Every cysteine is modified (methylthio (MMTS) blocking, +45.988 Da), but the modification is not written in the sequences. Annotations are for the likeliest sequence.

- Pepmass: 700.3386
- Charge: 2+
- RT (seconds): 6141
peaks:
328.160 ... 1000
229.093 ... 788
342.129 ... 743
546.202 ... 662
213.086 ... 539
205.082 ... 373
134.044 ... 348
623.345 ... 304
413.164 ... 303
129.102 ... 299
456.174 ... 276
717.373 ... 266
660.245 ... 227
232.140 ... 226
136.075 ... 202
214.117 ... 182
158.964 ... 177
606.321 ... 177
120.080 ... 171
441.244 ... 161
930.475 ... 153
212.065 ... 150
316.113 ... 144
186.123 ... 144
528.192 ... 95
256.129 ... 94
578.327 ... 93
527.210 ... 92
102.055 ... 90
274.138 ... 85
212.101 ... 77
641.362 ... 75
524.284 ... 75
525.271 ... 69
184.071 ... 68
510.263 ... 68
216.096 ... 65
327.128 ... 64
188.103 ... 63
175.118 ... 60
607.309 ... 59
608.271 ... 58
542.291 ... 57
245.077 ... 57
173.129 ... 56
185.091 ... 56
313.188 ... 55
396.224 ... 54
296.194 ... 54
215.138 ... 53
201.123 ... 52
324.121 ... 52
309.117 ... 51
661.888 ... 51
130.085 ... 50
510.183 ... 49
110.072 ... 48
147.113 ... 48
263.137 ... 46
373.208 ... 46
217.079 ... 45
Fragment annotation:
m/z 134.044: y1
m/z 205.082: y2
m/z 546.202: y5
m/z 660.245: y6
m/z 229.093: b2
m/z 328.160: b3
m/z 441.244: b4
m/z 542.291: b5
m/z 641.362: b6
m/z 316.113: y3-18
m/z 528.192: y5-18
m/z 212.065: b2-17
m/z 524.284: b5-18
m/z 623.345: b6-18
m/z 173.129: internal TV-28
m/z 185.091: internal PD-28
m/z 186.123: internal NV-28
m/z 201.123: internal TV
m/z 212.101: internal NP
m/z 213.086: internal PD
m/z 214.117: internal NV
m/z 215.138: internal LT
m/z 217.079: internal DE-28
m/z 245.077: internal DE
m/z 313.188: internal VVN
m/z 327.128: internal NPD
m/z 342.129: internal PDE
m/z 413.164: internal PDEA
m/z 456.174: internal NPDE
m/z 102.055: immonium E
What it could be:
1) NNVLTVVNPDEAD - high
Calculated monoisotopic mass: 1398.6627 Da | Precursor error: -0.0 ppm | Intensity explained: 70% | Backbone bonds with an ion: 9 of 12 | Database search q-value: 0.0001 | Protein: Protein SLG1 (SLG1, P54867) | Location: 366-378 | Species: Saccharomyces cerevisiae | Neutral mass: 1398.663 Da | Order taken from the database: P9-E11

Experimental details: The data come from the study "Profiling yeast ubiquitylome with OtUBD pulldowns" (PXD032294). The analysed material came from Saccharomyces cerevisiae. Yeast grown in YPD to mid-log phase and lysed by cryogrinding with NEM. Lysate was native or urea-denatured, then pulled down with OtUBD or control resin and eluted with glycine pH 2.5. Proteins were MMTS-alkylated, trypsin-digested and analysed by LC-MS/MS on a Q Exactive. Experimental condition: material: whole cell lysate, affinity pulldown eluate; medium: YPD; time: mid-exponential phase. Digestion of the proteins employed trypsin. The spectra were recorded on Q Exactive.